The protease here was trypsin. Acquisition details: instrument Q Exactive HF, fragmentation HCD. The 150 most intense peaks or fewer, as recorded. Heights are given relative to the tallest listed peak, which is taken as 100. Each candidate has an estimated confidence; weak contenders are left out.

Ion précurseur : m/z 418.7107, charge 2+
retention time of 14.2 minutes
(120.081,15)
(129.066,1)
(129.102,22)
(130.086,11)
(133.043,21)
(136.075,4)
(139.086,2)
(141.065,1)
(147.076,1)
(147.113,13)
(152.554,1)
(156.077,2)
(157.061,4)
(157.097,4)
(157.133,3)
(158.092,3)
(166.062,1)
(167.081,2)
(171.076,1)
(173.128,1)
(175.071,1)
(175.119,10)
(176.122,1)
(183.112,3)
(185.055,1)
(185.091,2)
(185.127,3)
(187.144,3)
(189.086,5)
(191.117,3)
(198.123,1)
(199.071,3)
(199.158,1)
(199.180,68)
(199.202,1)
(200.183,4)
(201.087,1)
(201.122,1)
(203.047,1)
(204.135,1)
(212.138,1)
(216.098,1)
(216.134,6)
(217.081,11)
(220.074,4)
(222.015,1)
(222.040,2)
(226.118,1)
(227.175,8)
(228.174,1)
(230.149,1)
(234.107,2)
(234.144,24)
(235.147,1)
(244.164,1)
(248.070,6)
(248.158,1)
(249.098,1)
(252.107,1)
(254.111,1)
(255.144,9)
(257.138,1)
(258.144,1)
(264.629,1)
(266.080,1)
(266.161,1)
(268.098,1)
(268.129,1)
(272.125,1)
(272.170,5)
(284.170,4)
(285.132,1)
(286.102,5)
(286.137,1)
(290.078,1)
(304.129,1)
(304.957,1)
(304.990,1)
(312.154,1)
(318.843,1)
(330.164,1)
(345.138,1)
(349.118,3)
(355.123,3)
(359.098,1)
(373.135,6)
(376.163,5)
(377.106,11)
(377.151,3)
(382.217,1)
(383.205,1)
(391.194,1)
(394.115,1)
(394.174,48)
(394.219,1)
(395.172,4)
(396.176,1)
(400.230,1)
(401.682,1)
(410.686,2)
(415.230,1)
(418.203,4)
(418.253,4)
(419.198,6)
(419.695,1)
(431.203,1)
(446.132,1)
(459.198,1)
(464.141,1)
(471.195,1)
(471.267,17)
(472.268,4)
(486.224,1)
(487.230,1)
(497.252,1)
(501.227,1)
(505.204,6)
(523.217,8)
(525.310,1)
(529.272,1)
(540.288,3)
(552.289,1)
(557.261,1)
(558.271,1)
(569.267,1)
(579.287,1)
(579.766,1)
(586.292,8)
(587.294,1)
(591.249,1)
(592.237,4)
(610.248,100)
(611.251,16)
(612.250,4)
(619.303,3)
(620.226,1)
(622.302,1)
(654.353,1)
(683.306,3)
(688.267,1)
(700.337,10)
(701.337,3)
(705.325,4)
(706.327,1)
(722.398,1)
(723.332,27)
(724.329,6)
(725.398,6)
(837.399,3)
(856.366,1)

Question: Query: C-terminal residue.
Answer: Lysine, symbol K.

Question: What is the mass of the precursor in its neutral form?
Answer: 835.407 Da, where the mass equals 2 times (m/z − 1.00728).

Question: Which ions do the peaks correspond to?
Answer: 147.113 -> y1 +K, 234.144 -> y2 +S, 394.174 -> y3 +C[Carbamidomethyl], 523.217 -> y4 +E, 610.248 -> y5 +S, 723.332 -> y6 +I, 227.175 -> b2 +II, 129.102 -> y1-H2O, 130.086 -> y1-NH3, 216.134 -> y2-H2O, 376.163 -> y3-H2O, 377.151 -> y3-NH3, 505.204 -> y4-H2O, 592.237 -> y5-H2O, 705.325 -> y6-H2O, 199.180 -> a2, 173.128 -> IS-CO internal, 183.112 -> IS-H2O internal, 189.086 -> SE-CO internal, 199.071 -> SE-H2O internal, 201.122 -> IS internal, 217.081 -> SE internal, 220.074 -> C[Carbamidomethyl]S-CO internal, 248.070 -> C[Carbamidomethyl]S internal, 290.078 -> EC[Carbamidomethyl] internal, 312.154 -> ISE-H2O internal, 330.164 -> ISE internal, 464.141 -> SEC[Carbamidomethyl]S internal, 133.043 -> Imm-C(cam), 200.183 -> a2 13C, 235.147 -> y2 13C, 611.251 -> y5 13C, 612.250 -> y5 13C2, 706.327 -> y6-H2O 13C

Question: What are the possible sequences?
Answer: IISEC[Carbamidomethyl]SK
Match probability: 95%

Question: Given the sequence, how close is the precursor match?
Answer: Expected m/z 418.7128; deviation -4.9 ppm.